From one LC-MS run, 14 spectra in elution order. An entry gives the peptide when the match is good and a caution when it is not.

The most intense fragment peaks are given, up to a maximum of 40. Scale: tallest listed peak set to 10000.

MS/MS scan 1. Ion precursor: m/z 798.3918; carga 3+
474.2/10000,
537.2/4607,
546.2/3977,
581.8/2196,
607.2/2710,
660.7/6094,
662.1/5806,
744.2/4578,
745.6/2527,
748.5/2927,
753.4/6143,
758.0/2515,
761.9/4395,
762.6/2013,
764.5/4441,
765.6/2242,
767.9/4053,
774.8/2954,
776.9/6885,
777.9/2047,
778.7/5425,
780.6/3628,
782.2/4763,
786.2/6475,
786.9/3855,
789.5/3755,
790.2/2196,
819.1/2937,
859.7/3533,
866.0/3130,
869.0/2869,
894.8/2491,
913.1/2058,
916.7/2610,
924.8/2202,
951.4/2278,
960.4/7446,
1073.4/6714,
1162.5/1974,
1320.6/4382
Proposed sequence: (tmt)-GAAGPP(ox)GPP(ox)GAAGTP(ox)GLQGMP(ox)GER
How sure: 0.30
Interpreted peaks:
* 474.2 = y4
* 537.2 = y10++
* 581.8 = b12++
* 607.2 = y12-H2O++
* 660.7 = b14++
* 753.4 = b7
* 894.8 = b19++
* 951.4 = b20-H2O++
* 960.4 = y9
* 1073.4 = y10
* 1162.5 = b12
* 1320.6 = b14

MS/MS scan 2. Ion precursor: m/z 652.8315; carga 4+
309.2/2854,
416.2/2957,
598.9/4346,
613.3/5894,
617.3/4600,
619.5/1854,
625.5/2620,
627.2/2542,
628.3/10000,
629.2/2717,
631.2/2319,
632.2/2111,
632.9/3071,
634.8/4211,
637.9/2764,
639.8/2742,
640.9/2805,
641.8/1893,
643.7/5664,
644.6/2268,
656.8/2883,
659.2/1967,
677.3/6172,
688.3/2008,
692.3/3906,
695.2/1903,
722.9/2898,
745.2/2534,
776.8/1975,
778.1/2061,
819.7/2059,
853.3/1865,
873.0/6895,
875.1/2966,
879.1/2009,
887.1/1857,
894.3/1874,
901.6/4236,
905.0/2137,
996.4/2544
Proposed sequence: (tmt)-GEP(ox)GPP(ox)GPAGFAGPP(ox)GADGQP(ox)GAK(tmt)
How sure: 0.30
Interpreted peaks:
* 309.2 = y4++
* 416.2 = b2
* 617.3 = y4
* 628.3 = y11++
* 639.8 = b12-H2O++
* 656.8 = y12++
* 677.3 = b13++
* 692.3 = y13++
* 745.2 = y5
* 853.3 = b7
* 996.4 = b20++

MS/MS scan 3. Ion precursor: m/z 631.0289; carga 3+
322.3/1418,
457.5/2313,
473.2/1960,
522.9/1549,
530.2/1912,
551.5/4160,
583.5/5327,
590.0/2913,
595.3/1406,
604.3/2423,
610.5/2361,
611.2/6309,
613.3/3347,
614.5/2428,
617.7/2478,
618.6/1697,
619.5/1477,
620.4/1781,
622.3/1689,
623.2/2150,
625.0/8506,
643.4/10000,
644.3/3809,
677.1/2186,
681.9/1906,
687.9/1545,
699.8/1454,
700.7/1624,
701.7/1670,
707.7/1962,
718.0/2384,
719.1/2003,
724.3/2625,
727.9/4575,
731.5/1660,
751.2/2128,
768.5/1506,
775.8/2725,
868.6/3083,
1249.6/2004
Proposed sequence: no peptide assigned

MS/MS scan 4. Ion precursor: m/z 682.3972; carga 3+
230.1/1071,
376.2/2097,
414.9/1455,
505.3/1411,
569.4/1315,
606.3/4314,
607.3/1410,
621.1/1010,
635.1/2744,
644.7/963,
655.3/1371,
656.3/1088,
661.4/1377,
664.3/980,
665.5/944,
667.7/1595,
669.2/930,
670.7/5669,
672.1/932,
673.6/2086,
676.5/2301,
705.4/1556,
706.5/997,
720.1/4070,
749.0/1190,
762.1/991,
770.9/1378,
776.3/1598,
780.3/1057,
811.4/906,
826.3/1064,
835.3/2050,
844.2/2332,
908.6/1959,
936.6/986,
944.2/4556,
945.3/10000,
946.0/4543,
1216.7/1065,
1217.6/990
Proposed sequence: (tmt)-QQWRPVLMAVTEK(tmt) picked at isotope +1
How sure: 0.85
Modifications: a TMT 6/10/11-plex tag on the N-terminus and a TMT 6/10/11-plex tag on K13
Calculated monoisotopic mass: 2043.1705 Da
Protein: Beta-2-syntrophin (SNTB2, Q13425)
Location: 343-355
Interpreted peaks:
* 376.2 = y1
* 414.9 = b4++
* 505.3 = y2
* 569.4 = b7++
* 606.3 = y3
* 607.3 = y3 isotope
* 635.1 = b8++
* 655.3 = b3-NH3
* 661.4 = b9-H2O++
* 670.7 = b9++
* 705.4 = y4
* 720.1 = b10++
* 776.3 = y5
* 780.3 = y11++
* 811.4 = b4-NH3
* 835.3 = b12++ or y12-H2O++
* 844.2 = y12++
* 1216.7 = y9
* 1217.6 = y9 isotope

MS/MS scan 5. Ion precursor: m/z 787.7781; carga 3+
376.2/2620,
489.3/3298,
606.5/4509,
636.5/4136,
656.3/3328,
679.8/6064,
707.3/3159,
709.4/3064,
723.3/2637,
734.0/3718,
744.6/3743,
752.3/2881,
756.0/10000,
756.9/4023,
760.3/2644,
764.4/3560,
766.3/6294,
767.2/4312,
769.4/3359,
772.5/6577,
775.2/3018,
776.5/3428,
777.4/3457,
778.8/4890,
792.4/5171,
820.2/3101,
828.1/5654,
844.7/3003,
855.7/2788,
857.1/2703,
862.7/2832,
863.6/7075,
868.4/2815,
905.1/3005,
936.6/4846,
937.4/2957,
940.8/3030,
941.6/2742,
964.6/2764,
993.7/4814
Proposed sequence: (tmt)-GAM(ox)ITHQNIVSN(deam)AAAFLK(tmt)
How sure: 0.45
Lower-ranked matches: (tmt)-GAM(ox)ITHQN(deam)IVSNAAAFLK(tmt), 0.20; (tmt)-GAM(ox)ITHQ(deam)NIVSNAAAFLK(tmt), 0.20
The fragments leave the site open.
Protein: Long-chain-fatty-acid--CoA ligase 5 (ACSL5, Q9ULC5)
Location: 270-287
Interpreted peaks, assuming the first:
* 376.2 = y1
* 489.3 = y2
* 606.5 = b9++
* 636.5 = y3
* 656.3 = b10++
* 707.3 = y4
* 792.4 = b13++
* 828.1 = b14++
* 863.6 = b15++
* 964.6 = y7
* 993.7 = b17++

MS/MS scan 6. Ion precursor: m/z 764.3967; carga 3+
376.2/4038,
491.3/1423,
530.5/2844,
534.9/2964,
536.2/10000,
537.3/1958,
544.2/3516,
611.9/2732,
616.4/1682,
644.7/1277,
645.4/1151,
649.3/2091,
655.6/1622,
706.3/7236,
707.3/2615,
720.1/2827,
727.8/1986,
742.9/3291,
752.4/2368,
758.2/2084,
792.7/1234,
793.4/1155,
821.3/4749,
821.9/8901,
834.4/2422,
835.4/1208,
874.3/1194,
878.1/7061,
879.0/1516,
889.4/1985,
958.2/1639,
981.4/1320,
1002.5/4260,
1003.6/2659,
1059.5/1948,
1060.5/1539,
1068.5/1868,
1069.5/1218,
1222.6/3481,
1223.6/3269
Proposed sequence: (tmt)-GWAPTFLGYSM(ox)QGLC(cam)K(tmt) picked at isotope +1
How sure: 0.90
Modifications: a TMT 6/10/11-plex tag on the N-terminus, oxidation on M11, carbamidomethylation on C15 and a TMT 6/10/11-plex tag on K16
Calculated monoisotopic mass: 2289.1692 Da
Protein: Solute carrier family 25 member 3 (SLC25A3, Q00325)
Location: 122-137
Interpreted peaks:
* 376.2 = y1
* 491.3 = y6++
* 530.5 = b8++
* 534.9 = y7++
* 536.2 = y2
* 537.3 = y2 isotope
* 544.2 = b3
* 611.9 = b9++
* 616.4 = y8++
* 644.7 = y9++
* 649.3 = y3
* 655.6 = b10++
* 706.3 = y4
* 707.3 = y4 isotope
* 758.2 = p-H2O+++
* 821.3 = b13++
* 834.4 = y5
* 835.4 = y5 isotope
* 874.3 = y13++
* 878.1 = b14++
* 889.4 = b6
* 958.2 = b15++
* 981.4 = y6
* 1002.5 = b7 or y15++
* 1059.5 = b8
* 1060.5 = b8 isotope
* 1068.5 = y7
* 1069.5 = y7 isotope
* 1222.6 = b9
* 1223.6 = b9 isotope

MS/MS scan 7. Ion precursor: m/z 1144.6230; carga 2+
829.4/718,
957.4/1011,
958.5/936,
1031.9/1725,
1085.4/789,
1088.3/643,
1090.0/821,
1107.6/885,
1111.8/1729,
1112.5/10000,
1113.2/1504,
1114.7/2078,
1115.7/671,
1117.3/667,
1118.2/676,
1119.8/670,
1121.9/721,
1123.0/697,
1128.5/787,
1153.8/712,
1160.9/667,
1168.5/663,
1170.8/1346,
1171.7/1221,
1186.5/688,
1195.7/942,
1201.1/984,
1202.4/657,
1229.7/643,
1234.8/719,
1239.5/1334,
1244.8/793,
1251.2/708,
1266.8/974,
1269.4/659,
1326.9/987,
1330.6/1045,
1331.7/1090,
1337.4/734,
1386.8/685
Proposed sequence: (tmt)-VAMANIQPQM(ox)LVAGATSIAR picked at isotope +1
How sure: 0.25
Lower-ranked matches: (tmt)-VAMANIQPQ(deam)M(ox)LVAGATSIAR, 0.20; (tmt)-VAMANIQP(ox)Q(deam)MLVAGATSIAR, 0.10
Interpreted peaks, assuming the first:
* 829.4 = b6
* 957.4 = b7
* 1330.6 = y13
* 1331.7 = y13 isotope

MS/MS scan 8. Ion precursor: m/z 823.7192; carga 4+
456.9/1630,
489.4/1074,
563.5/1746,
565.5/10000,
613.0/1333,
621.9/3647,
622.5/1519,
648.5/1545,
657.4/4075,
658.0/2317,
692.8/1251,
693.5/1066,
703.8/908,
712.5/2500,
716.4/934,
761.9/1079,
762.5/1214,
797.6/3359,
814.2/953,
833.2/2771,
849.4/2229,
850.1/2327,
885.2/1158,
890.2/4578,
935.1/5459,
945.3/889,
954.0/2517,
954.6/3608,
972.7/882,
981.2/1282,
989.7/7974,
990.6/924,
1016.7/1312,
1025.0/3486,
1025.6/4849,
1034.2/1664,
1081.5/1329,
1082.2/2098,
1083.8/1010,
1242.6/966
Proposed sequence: (tmt)-QTASVTLQAIAAQNAAVQAVNAHSNILK(tmt) picked at isotope +1
How sure: 0.55
Lower-ranked matches: (tmt)-QTASVTLQAIAAQN(deam)AAVQAVNAHSNILK(tmt), 0.15; (tmt)-QTASVTLQAIAAQ(deam)NAAVQAVNAHSNILK(tmt), 0.10; (tmt)-Q(deam)TASVTLQAIAAQNAAVQAVNAHSNILK(tmt), 0.05
Protein: MICOS complex subunit MIC60 (IMMT, Q16891)
Location: 230-257
Interpreted peaks, assuming the first:
* 489.4 = y2
* 563.5 = y8++
* 565.5 = b9++
* 621.9 = b10++
* 657.4 = b11++
* 712.5 = y11++
* 716.4 = y4 or b5
* 761.9 = y12++
* 797.6 = y13++
* 814.2 = b14++
* 833.2 = y14++
* 849.4 = b15++
* 885.2 = b16++
* 890.2 = y15++
* 954.0 = y16++
* 989.7 = y17++
* 1025.0 = y18++
* 1034.2 = b19++
* 1081.5 = y19++
* 1083.8 = b20++
* 1242.6 = b10

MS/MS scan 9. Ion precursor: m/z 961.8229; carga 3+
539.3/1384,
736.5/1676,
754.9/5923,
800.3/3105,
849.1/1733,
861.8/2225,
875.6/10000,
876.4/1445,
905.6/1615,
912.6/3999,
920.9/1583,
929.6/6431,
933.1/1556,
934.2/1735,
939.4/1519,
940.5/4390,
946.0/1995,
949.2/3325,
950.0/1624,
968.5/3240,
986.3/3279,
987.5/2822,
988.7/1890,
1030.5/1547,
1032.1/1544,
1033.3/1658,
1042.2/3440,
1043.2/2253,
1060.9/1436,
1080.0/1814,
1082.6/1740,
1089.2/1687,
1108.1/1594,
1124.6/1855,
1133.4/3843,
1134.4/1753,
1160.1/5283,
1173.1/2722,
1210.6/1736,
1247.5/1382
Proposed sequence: (tmt)-QQIGNVVNQANLQLFWNM(ox)YNSR picked at isotope +1
How sure: 0.85
Modifications: a TMT 6/10/11-plex tag on the N-terminus and oxidation on M18
Calculated monoisotopic mass: 2881.4496 Da
Protein: Protein NDRG4 (NDRG4, Q9ULP0)
Location: 187-208
Interpreted peaks:
* 539.3 = y4
* 754.9 = b12++
* 800.3 = y6
* 875.6 = b14++
* 949.2 = b15++
* 968.5 = b7
* 986.3 = y7
* 1042.2 = b16++
* 1082.6 = b8
* 1133.4 = y8
* 1134.4 = y8 isotope
* 1210.6 = b9

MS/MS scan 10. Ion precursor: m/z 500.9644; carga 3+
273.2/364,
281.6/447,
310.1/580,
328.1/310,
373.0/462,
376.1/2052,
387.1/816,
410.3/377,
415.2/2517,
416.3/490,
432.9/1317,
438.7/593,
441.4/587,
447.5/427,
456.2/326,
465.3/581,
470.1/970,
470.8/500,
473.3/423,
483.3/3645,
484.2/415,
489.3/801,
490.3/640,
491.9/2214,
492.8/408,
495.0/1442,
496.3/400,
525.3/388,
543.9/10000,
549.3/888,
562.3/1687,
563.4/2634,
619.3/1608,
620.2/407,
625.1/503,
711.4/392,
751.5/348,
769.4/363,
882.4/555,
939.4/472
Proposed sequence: FGPIPLGSLGWK(tmt)
How sure: 0.99
Modifications: a TMT 6/10/11-plex tag on K12
Calculated monoisotopic mass: 1499.8703 Da
Precursor error: +0.7 ppm
Protein: NADH dehydrogenase [ubiquinone] 1 alpha subcomplex subunit 9, mitochondrial (NDUFA9, Q16795)
Location: 223-234
Interpreted peaks:
* 281.6 = y2++
* 310.1 = y3++
* 376.1 = y1
* 387.1 = a4
* 410.3 = y5++
* 415.2 = b4
* 416.3 = b4 isotope
* 432.9 = b9-H2O++
* 438.7 = y6++
* 470.1 = b10++
* 543.9 = y8++
* 562.3 = y2
* 563.4 = b11++
* 619.3 = y3
* 620.2 = y3 isotope
* 769.4 = b8
* 882.4 = b9
* 939.4 = b10

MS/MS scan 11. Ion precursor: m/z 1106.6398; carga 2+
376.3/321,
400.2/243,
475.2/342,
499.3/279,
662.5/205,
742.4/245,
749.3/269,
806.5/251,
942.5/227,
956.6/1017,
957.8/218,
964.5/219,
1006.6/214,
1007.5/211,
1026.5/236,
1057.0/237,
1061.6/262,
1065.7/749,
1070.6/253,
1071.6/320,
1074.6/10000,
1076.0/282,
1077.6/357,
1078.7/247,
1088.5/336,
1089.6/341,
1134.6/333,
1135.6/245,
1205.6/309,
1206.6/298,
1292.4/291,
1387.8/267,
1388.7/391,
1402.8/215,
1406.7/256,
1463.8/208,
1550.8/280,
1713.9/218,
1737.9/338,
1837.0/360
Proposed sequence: (tmt)-AVVYSNTIQ(deam)SIM(ox)AIVK(tmt)
How sure: 0.65
Lower-ranked matches: (tmt)-AVVYSN(deam)TIQSIM(ox)AIVK(tmt), 0.20
The fragments leave the site open.
Protein: Guanine nucleotide-binding protein G(i) subunit alpha-2 (GNAI2, P04899)
Location: 71-86
Interpreted peaks, assuming the first:
* 376.3 = y1
* 400.2 = b2
* 499.3 = b3
* 662.5 = b4
* 749.3 = b5
* 806.5 = y5
* 956.6 = y15++
* 964.5 = b7
* 1006.6 = y7
* 1077.6 = b8
* 1078.7 = b8 isotope
* 1206.6 = b9
* 1388.7 = b11-H2O
* 1406.7 = b11
* 1463.8 = y11
* 1550.8 = y12
* 1713.9 = y13
* 1737.9 = b14
* 1837.0 = b15

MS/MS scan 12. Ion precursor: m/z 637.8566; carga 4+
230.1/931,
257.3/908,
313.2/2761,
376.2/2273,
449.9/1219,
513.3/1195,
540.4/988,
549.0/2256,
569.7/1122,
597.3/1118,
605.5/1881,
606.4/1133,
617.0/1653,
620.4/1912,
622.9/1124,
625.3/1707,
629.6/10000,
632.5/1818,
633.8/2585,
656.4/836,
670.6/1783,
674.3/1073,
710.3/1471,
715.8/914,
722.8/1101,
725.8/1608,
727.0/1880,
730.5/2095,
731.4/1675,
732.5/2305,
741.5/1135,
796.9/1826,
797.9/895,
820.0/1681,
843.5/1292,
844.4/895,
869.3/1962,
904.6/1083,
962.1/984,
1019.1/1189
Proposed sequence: (tmt)-QMLQLLMN(deam)HLANVANNHK(tmt)
How sure: 0.75
Lower-ranked matches: (tmt)-Q(deam)MLQLLMNHLANVANNHK(tmt), 0.10; (tmt)-QMLQ(deam)LLMNHLANVANNHK(tmt), 0.05
The fragments leave the site open.
Protein: Rho GTPase-activating protein 26 (ARHGAP26, Q9UNA1)
Location: 502-519
Interpreted peaks, assuming the first:
* 257.3 = y2++
* 376.2 = y1
* 449.9 = y10+++
* 513.3 = y2
* 549.0 = y8++
* 605.5 = y9++
* 670.6 = b9++
* 727.0 = b10++
* 730.5 = b4
* 741.5 = y4
* 796.9 = y12++
* 843.5 = b5
* 844.4 = b5 isotope
* 869.3 = b13++
* 904.6 = b14++

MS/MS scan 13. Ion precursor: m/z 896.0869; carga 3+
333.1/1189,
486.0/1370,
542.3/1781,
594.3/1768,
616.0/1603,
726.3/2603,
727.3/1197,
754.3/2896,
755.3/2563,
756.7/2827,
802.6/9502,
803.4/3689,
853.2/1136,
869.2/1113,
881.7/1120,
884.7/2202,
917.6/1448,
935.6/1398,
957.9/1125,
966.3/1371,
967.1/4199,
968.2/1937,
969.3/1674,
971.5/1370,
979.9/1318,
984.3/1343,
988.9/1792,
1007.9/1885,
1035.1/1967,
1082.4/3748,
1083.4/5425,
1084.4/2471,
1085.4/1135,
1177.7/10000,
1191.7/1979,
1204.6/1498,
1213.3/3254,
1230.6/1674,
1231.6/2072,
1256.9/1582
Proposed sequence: (tmt)-FTTM(ox)PFLFC(cam)NVNDVC(cam)NFASR picked at isotope +1
How sure: 0.40
Lower-ranked matches: (tmt)-FTTM(ox)PFLFC(cam)N(deam)VNDVC(cam)NFASR, 0.30; (tmt)-FTTMP(ox)FLFC(cam)N(deam)VNDVC(cam)NFASR, 0.05
Interpreted peaks, assuming the first:
* 333.1 = y3
* 594.3 = y5
* 726.3 = b4
* 727.3 = b4 isotope
* 754.3 = y6
* 802.6 = b11++
* 853.2 = y7
* 966.3 = b14++
* 971.5 = y16-H2O++
* 1082.4 = y9
* 1083.4 = b7
* 1084.4 = b7 isotope
* 1230.6 = b8

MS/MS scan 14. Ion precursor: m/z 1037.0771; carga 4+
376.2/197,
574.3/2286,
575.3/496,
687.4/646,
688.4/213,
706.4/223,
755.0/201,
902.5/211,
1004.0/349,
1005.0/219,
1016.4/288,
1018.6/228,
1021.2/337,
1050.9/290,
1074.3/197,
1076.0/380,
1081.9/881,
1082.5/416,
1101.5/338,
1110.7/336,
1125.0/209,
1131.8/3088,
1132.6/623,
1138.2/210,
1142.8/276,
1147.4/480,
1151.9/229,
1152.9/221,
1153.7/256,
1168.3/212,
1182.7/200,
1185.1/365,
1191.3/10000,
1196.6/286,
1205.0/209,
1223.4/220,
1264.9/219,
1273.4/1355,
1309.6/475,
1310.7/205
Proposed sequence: (tmt)-AGSK(tmt)PPSC(cam)PAPGPTGAASIVPSVPGMALDLSQIPTK(tmt) picked at isotope +1
How sure: 0.90
Modifications: a TMT 6/10/11-plex tag on the N-terminus, a TMT 6/10/11-plex tag on K4, carbamidomethylation on C8 and a TMT 6/10/11-plex tag on K36
Calculated monoisotopic mass: 4143.2681 Da
Protein: 2'-5'-oligoadenylate synthase 3 (OAS3, Q9Y6K5)
Location: 379-414
Interpreted peaks:
* 376.2 = y1
* 574.3 = y3
* 575.3 = y3 isotope
* 687.4 = y4
* 688.4 = y4 isotope
* 706.4 = b10++
* 755.0 = b11++
* 902.5 = y6
* 1081.9 = b19++
* 1131.8 = b20++
* 1191.3 = y22++
* 1273.4 = b23++

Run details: Sample: Homo sapiens. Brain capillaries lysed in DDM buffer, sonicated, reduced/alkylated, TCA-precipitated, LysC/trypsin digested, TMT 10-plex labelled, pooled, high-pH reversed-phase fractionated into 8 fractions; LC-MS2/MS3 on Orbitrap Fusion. Enzyme used for proteolysis: trypsin. MS/MS on Orbitrap Fusion, fragmentation by CID. Fragment tolerance: 0.5 m/z.